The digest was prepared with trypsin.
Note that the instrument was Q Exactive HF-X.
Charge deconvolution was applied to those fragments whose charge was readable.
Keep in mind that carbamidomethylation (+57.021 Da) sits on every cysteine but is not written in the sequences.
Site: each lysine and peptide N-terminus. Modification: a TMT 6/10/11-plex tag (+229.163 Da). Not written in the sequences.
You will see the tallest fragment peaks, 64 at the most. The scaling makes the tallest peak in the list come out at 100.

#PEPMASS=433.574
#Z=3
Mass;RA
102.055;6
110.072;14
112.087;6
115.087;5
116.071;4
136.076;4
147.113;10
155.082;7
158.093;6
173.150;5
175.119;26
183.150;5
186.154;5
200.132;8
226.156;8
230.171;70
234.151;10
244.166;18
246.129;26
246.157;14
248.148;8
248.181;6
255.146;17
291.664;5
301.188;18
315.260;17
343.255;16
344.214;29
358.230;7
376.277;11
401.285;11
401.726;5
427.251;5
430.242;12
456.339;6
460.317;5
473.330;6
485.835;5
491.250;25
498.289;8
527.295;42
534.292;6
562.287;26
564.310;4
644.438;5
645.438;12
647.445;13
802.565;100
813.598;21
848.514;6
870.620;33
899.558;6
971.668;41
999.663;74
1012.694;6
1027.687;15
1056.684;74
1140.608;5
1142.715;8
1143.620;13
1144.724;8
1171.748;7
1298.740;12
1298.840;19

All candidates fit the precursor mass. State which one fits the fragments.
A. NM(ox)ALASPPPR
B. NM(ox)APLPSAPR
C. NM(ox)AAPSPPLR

(B)
Matched b and y ions per candidate: 4 for A, 6 for B and 4 for C.

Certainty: near certain
Explained peaks:
imm R-17 112.087
y1-17 158.093
y1 175.119
intact tag 230.171
y2-17 255.146
b1 344.214
b2-64 427.251
y4 430.242
b2 491.250
b3-64 498.289
y5 527.295
a3 534.292
b3 562.287